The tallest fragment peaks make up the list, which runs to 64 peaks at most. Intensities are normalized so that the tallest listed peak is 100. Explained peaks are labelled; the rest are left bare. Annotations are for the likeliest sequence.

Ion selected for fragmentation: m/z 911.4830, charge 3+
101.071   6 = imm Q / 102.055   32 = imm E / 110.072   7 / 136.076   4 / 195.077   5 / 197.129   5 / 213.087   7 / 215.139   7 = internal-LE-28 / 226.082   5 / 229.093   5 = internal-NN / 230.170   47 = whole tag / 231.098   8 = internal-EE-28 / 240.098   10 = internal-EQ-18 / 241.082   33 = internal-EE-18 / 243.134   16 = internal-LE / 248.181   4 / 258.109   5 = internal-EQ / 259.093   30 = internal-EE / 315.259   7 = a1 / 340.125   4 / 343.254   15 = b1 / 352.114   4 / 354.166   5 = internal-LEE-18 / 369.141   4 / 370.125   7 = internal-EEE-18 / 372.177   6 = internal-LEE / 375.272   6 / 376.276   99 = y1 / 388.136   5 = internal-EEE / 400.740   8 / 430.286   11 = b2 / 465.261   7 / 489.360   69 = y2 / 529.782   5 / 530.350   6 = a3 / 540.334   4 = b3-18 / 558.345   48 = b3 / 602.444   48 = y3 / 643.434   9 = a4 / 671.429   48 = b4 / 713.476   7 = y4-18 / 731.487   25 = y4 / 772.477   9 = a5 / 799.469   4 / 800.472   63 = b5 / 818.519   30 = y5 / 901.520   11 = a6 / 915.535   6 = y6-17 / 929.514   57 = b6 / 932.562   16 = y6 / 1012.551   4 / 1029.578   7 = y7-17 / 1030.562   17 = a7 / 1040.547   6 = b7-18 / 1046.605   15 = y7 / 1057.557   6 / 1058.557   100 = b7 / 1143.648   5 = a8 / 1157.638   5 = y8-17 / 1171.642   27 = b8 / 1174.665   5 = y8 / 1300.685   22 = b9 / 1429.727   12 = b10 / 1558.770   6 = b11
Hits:
- (tmt)-LSQLEEELEEEQNNSELLK(tmt) (very strong)
PTMs: a TMT 6/10/11-plex tag on the N-terminus and a TMT 6/10/11-plex tag on K19; Elemental formula: C111[13C]8H196N26[15N]2O44; Error: +3.7 ppm; Matched intensity: 92%; Protein's organism: Mus musculus; Measured neutral mass: 2731.427 Da; Order taken from the database: none

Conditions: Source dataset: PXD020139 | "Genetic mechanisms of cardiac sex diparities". Sample species: Mus musculus. Conditions of this sample: material: heart; mixed conditions: sexes and strains or genotypes in one TMT set; fraction: 3. The peptides come from proteins digested with trypsin. Run on Q Exactive HF, fragmented with HCD.